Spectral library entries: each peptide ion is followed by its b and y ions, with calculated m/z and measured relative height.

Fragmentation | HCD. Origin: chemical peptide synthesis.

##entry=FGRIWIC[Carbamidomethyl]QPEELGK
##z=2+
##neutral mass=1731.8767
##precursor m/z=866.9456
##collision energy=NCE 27
mz & I(rel) & annotation \\
147.1128 & 29 & y1 \\
204.1343 & 66 & y2 \\
317.2183 & 48 & y3 \\
361.1983 & 21 & b3 \\
446.2609 & 27 & y4 \\
660.3616 & 23 & b5 \\
672.3563 & 68 & y6 \\
708.8401 & 22 & b11++ \\
773.4457 & 26 & b6 \\
1061.5349 & 100 & b8 \\
1287.6302 & 40 & b10 \\
1416.6729 & 37 & b11 \\
1529.7570 & 48 & b12 \\

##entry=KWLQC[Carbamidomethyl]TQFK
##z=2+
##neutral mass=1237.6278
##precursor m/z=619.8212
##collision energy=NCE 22
mz & I(rel) & annotation \\
147.1128 & 24 & y1 \\
294.1812 & 30 & y2 \\
315.1815 & 25 & b2 \\
406.1920 & 1 & y6++ \\
422.2398 & 7 & y3 \\
428.2656 & 20 & b3 \\
462.7340 & 2 & y7++ \\
473.2342 & 3 & b7++ \\
523.2875 & 8 & y4 \\
546.7684 & 5 & b8++ \\
555.7737 & 48 & y8++ \\
683.3181 & 27 & y5 \\
716.3549 & 4 & b5 \\
811.3767 & 39 & y6 \\
817.4025 & 7 & b6 \\
924.4608 & 78 & y7 \\
945.4611 & 21 & b7 \\
1092.5295 & 20 & b8 \\
1110.5400 & 100 & y8 \\

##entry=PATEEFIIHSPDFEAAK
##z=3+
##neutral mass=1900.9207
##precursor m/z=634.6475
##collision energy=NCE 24
mz & I(rel) & annotation \\
147.1128 & 12 & y1 \\
169.0972 & 54 & b2 \\
218.1499 & 7 & y2 \\
270.1448 & 13 & b3 \\
289.1870 & 9 & y3 \\
389.1925 & 2 & y7++ \\
399.1874 & 9 & b4 \\
432.7085 & 4 & y8++ \\
501.2380 & 41 & y9++ \\
519.7664 & 42 & b9++ \\
528.2300 & 9 & b5 \\
557.7800 & 10 & y10++ \\
563.2824 & 41 & b10++ \\
565.2980 & 10 & y5 \\
614.3220 & 6 & y11++ \\
669.3223 & 9 & b12++ \\
675.2985 & 18 & b6 \\
680.3250 & 3 & y6 \\
687.8563 & 13 & y12++ \\
752.3776 & 18 & y13++ \\
777.3777 & 43 & y7 \\
788.3825 & 21 & b7 \\
807.3777 & 9 & b14++ \\
816.8989 & 18 & y14++ \\
842.8963 & 5 & b15++ \\
864.4098 & 41 & y8 \\
867.4227 & 100 & y15++ \\
878.4149 & 3 & b16++ \\
901.4666 & 11 & b8 \\
902.9412 & 54 & y16++ \\
1001.4687 & 20 & y9 \\
1114.5527 & 6 & y10 \\

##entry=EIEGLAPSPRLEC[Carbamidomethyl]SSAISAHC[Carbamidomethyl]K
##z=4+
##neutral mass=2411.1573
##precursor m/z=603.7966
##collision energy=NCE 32
mz & I(rel) & annotation \\
147.1128 & 11 & y1 \\
243.1339 & 12 & b2 \\
307.1435 & 13 & y2 \\
393.7000 & 4 & y7++ \\
437.2160 & 4 & y8++ \\
444.2024 & 8 & y3 \\
515.2395 & 10 & y4 \\
600.6224 & 47 & y16+++ \\
602.2715 & 29 & y5 \\
624.3015 & 22 & y17+++ \\
715.3556 & 19 & y6 \\
786.3927 & 11 & y7 \\
797.4039 & 4 & b8 \\
808.3876 & 33 & y14++ \\
851.9036 & 23 & y15++ \\
873.4247 & 10 & y8 \\
900.4300 & 100 & y16++ \\
935.9485 & 14 & y17++ \\
960.4567 & 5 & y9 \\
992.4906 & 4 & y18++ \\
1085.5226 & 8 & y20++ \\

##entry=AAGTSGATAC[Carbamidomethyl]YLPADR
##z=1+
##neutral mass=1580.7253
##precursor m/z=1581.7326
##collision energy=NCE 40
mz & I(rel) & annotation \\
143.0815 & 3 & b2 \\
175.1190 & 100 & y1 \\
200.1030 & 3 & b3 \\
290.1459 & 6 & y2 \\
301.1506 & 22 & b4 \\
361.1830 & 3 & y3 \\
388.1827 & 5 & b5 \\
445.2041 & 8 & b6 \\
458.2358 & 51 & y4 \\
516.2413 & 9 & b7 \\
571.3198 & 13 & y5 \\
617.2889 & 8 & b8 \\
688.3260 & 8 & b9 \\
734.3832 & 10 & y6 \\
894.4138 & 5 & y7 \\
965.4509 & 9 & y8 \\
1194.5571 & 3 & y11 \\

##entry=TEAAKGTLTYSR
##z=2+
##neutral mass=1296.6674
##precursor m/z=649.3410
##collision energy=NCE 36
mz & I(rel) & annotation \\
175.1190 & 10 & y1 \\
231.0975 & 45 & b2 \\
262.1510 & 3 & y2 \\
302.1347 & 40 & b3 \\
373.1718 & 5 & b4 \\
425.2143 & 5 & y3 \\
463.2587 & 13 & y8++ \\
498.7773 & 3 & y9++ \\
526.2620 & 9 & y4 \\
534.2958 & 10 & y10++ \\
558.2882 & 1 & b6 \\
598.8171 & 2 & y11++ \\
639.3461 & 10 & y5 \\
740.3937 & 15 & y6 \\
797.4152 & 100 & y7 \\
925.5101 & 36 & y8 \\
996.5472 & 19 & y9 \\
1067.5844 & 18 & y10 \\

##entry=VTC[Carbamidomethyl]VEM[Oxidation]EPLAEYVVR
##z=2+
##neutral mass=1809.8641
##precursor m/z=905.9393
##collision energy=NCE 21
mz & I(rel) & annotation \\
175.1190 & 16 & y1 \\
274.1874 & 12 & y2 \\
361.1540 & 21 & b3 \\
373.2558 & 9 & y3 \\
460.2224 & 23 & b4 \\
536.3191 & 23 & y4 \\
589.2650 & 16 & b5 \\
665.3617 & 13 & y5 \\
725.8660 & 5 & y12++ \\
805.8813 & 68 & y13++ \\
849.4828 & 7 & y7 \\
856.4052 & 16 & y14++ \\
865.3430 & 54 & b7 \\
946.5356 & 100 & y8 \\
962.3958 & 3 & b8 \\
1075.5782 & 30 & y9 \\
1146.5170 & 10 & b10 \\
1222.6136 & 35 & y10 \\
1275.5596 & 12 & b11 \\
1351.6562 & 56 & y11 \\
1438.6229 & 5 & b12 \\
1450.7246 & 15 & y12 \\
1537.6913 & 4 & b13 \\
1610.7552 & 4 & y13 \\
1636.7598 & 5 & b14 \\

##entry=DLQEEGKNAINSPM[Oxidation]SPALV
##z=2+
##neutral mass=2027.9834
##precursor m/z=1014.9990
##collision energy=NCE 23
mz & I(rel) & annotation \\
229.1183 & 5 & b2 \\
231.1703 & 7 & y2 \\
357.1768 & 13 & b3 \\
399.2602 & 74 & y4 \\
486.2195 & 11 & b4 \\
486.2922 & 24 & y5 \\
615.2620 & 17 & b5 \\
633.3276 & 3 & y6 \\
672.2835 & 7 & b6 \\
730.3804 & 100 & y7 \\
772.3565 & 9 & b14++ \\
800.3785 & 8 & b7 \\
815.8725 & 11 & b15++ \\
817.4124 & 51 & y8 \\
836.9142 & 4 & y16++ \\
864.3989 & 4 & b16++ \\
899.9174 & 47 & b17++ \\
900.9435 & 8 & y17++ \\
914.4214 & 14 & b8 \\
931.4553 & 43 & y9 \\
956.4595 & 34 & b18++ \\
985.4585 & 24 & b9 \\
1044.5394 & 10 & y10 \\
1098.5426 & 59 & b10 \\
1115.5765 & 4 & y11 \\
1212.5854 & 36 & b11 \\
1229.6195 & 5 & y12 \\
1299.6176 & 36 & b12 \\
1357.7144 & 1 & y13 \\
1414.7358 & 5 & y14 \\
1543.7057 & 3 & b14 \\
1630.7377 & 2 & b15 \\

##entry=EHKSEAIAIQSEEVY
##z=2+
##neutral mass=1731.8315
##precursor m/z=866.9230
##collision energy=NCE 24
mz & I(rel) & annotation \\
182.0812 & 2 & y1 \\
267.1088 & 2 & b2 \\
281.1496 & 3 & y2 \\
433.7220 & 1 & b8++ \\
554.2933 & 1 & b10++ \\
597.8093 & 1 & b11++ \\
611.2784 & 1 & b5 \\
626.2668 & 2 & y5 \\
662.3306 & 2 & b12++ \\
682.3155 & 2 & b6 \\
726.8519 & 23 & b13++ \\
754.3254 & 4 & y6 \\
776.3861 & 24 & b14++ \\
795.3995 & 8 & b7 \\
866.4366 & 100 & b8 \\
979.5208 & 9 & b9 \\
1107.5793 & 5 & b10 \\
1323.6539 & 1 & b12 \\
1452.6965 & 2 & b13 \\

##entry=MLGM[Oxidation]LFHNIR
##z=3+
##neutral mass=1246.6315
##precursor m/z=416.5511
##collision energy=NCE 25
mz & I(rel) & annotation \\
175.1190 & 4 & y1 \\
245.1318 & 7 & b2 \\
270.1561 & 3 & y4++ \\
288.2030 & 3 & y2 \\
302.1533 & 1 & b3 \\
343.6903 & 4 & y5++ \\
400.2323 & 9 & y6++ \\
402.2459 & 10 & y3 \\
423.7037 & 1 & b7++ \\
449.1887 & 1 & b4 \\
473.7500 & 9 & y7++ \\
502.2607 & 100 & y8++ \\
539.3049 & 22 & y4 \\
558.8028 & 64 & y9++ \\
562.2728 & 1 & b5 \\
686.3733 & 19 & y5 \\
799.4573 & 12 & y6 \\
946.4927 & 1 & y7 \\
1003.5142 & 1 & y8 \\

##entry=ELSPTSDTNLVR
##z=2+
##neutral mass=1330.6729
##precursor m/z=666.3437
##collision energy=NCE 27
mz & I(rel) & annotation \\
175.1190 & 6 & y1 \\
243.1339 & 14 & b2 \\
274.1874 & 4 & y2 \\
330.1660 & 7 & b3 \\
387.2714 & 2 & y3 \\
453.2380 & 2 & y8++ \\
501.3144 & 3 & y4 \\
501.7644 & 100 & y9++ \\
528.2664 & 1 & b5 \\
545.2804 & 50 & y10++ \\
602.3621 & 8 & y5 \\
717.3890 & 11 & y6 \\
804.4210 & 24 & y7 \\
905.4687 & 15 & y8 \\
1002.5214 & 52 & y9 \\
1089.5535 & 24 & y10 \\

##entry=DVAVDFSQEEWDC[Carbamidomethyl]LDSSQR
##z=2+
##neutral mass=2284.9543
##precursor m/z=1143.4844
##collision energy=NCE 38
mz & I(rel) & annotation \\
175.1190 & 24 & y1 \\
215.1026 & 97 & b2 \\
286.1397 & 100 & b3 \\
303.1775 & 10 & y2 \\
385.2082 & 8 & b4 \\
390.2096 & 10 & y3 \\
477.2416 & 82 & y4 \\
500.2351 & 3 & b5 \\
592.2686 & 28 & y5 \\
647.3035 & 3 & b6 \\
705.3526 & 14 & y6 \\
865.3832 & 53 & y7 \\
980.4102 & 28 & y8 \\
1166.4895 & 34 & y9 \\
1295.5321 & 20 & y10 \\
1424.5747 & 12 & y11 \\

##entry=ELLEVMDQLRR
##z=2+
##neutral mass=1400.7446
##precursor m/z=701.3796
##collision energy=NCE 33
mz & I(rel) & annotation \\
175.1190 & 78 & y1 \\
243.1339 & 100 & b2 \\
331.2201 & 4 & y2 \\
344.1985 & 6 & y5++ \\
356.2180 & 24 & b3 \\
409.7187 & 6 & y6++ \\
444.3041 & 2 & y3 \\
459.2529 & 42 & y7++ \\
485.2606 & 29 & b4 \\
523.7742 & 11 & y8++ \\
572.3627 & 83 & y4 \\
580.3162 & 34 & y9++ \\
584.3290 & 12 & b5 \\
636.8583 & 45 & y10++ \\
687.3896 & 12 & y5 \\
715.3695 & 4 & b6 \\
818.4301 & 19 & y6 \\
830.3964 & 11 & b7 \\
917.4985 & 14 & y7 \\
958.4550 & 1 & b8 \\
1046.5411 & 15 & y8 \\
1159.6252 & 6 & y9 \\
1227.6401 & 26 & b10 \\